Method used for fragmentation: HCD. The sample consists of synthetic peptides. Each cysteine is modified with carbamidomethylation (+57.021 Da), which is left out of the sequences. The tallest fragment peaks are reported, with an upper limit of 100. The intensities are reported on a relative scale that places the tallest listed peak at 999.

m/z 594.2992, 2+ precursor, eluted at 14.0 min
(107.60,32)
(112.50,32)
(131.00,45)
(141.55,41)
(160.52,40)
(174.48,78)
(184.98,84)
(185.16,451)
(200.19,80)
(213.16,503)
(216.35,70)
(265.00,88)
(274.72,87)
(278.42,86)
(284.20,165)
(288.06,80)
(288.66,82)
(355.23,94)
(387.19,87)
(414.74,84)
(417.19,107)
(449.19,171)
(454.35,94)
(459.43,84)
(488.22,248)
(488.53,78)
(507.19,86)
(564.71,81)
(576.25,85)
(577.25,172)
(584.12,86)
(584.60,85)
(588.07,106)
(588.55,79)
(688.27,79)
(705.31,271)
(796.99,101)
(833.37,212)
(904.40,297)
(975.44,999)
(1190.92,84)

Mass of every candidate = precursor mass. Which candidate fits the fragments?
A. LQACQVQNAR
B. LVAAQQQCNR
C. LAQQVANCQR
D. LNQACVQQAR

Candidate B. b and y ions matched in the spectrum: 0 for A, 11 for B, 1 for C and 0 for D.

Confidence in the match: secure
Ions assigned:
  975.44 y8
  213.16 b2
  185.16 a2
  904.40 y7
  705.31 y5
  488.22 y8 2+
  833.37 y6
  577.25 y4
  449.19 y3
  284.20 b3
  417.19 y6 2+
  355.23 b4